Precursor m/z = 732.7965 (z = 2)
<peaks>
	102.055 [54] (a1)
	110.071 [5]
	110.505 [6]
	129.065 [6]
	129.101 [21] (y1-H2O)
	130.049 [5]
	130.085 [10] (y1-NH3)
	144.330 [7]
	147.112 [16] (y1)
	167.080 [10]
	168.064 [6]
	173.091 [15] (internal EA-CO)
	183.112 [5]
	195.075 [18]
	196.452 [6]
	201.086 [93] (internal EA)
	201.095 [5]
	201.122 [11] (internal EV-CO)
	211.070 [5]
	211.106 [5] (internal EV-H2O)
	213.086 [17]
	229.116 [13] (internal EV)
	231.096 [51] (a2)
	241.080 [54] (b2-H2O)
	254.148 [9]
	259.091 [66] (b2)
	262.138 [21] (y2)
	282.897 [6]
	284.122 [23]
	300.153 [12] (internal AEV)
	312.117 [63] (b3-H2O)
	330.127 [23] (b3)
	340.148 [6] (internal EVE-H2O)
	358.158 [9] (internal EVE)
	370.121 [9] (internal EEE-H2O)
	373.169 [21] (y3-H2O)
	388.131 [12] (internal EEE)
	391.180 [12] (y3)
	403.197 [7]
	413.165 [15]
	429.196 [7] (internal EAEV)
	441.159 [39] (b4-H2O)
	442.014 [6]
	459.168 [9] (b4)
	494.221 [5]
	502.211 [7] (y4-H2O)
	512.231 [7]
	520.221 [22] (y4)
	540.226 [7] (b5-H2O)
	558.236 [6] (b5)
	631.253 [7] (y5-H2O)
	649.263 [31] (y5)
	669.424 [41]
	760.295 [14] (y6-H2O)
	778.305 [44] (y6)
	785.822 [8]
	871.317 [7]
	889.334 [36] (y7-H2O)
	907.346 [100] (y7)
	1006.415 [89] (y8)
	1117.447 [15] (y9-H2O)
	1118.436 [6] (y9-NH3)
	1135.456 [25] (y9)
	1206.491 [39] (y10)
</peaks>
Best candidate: EEAEVEEEEEDK - 99%
Modifications: none | Elemental formula: C58H89N13O31 | Precursor mass error: -0.2 ppm | Explained intensity: 82% | Bond coverage: 10 of 11 | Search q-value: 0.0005 | Observed mass: 1463.578 Da | Order not fixed by the main ion series: none

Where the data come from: The specimen is from Sparus aurata. Experimental condition: material: skin mucus; treatment: hypoxia. Peptides were generated by digestion with trypsin. The experiment used Q Exactive as its mass spectrometer.